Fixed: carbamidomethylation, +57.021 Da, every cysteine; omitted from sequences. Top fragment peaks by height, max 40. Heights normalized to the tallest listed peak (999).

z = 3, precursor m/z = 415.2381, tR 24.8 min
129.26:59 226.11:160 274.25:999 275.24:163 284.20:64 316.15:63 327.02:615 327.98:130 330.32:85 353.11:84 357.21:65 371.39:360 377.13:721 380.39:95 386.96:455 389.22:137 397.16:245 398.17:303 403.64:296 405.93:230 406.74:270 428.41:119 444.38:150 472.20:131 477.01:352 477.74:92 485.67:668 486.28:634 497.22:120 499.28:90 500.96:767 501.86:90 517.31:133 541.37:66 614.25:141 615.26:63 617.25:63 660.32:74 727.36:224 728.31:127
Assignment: DKLDAAIKDVR (99%)
PTMs: none; Molecular formula: C53H94N16O18; Monoisotopic mass: 1242.6932 Da; Mass error: -0.6 ppm; Bond coverage: 8 of 10; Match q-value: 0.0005; Source protein: Clp R domain-containing protein (CHLRE_02g090850v5, A0A2K3E193); Position in protein: 231-241; Protein's organism: Chlamydomonas reinhardtii; Measured neutral mass: 1242.692 Da; Residues whose order the peaks leave open: V10-R11
Labelled peaks:
b(2)-H2O	226.11
y(2)	274.25
y(5)^2+	316.15
b(3)	357.21
y(10)^3+	377.13
y(7)^2+	386.96
y(3)	389.22
b(8)^2+	428.41
y(8)^2+	444.38
b(4)	472.20
b(9)^2+	485.67
y(4)-H2O	499.28
y(9)^2+	500.96
y(4)	517.31
b(6)	614.25
b(6) M+1	615.26
b(7)	727.36
b(7) M+1	728.31

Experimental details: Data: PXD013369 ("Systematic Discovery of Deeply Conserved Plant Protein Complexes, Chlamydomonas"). Sample: Chlamydomonas reinhardtii. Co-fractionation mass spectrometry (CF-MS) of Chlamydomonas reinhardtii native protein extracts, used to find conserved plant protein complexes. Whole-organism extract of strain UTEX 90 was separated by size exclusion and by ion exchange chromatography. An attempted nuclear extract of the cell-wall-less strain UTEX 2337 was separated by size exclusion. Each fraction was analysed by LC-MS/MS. Recorded for this sample: run type: fraction series; material: whole cells; fraction: 50. Protease: trypsin. Fragmentation: CID. Expect fragment mass errors of up to 0.5 m/z.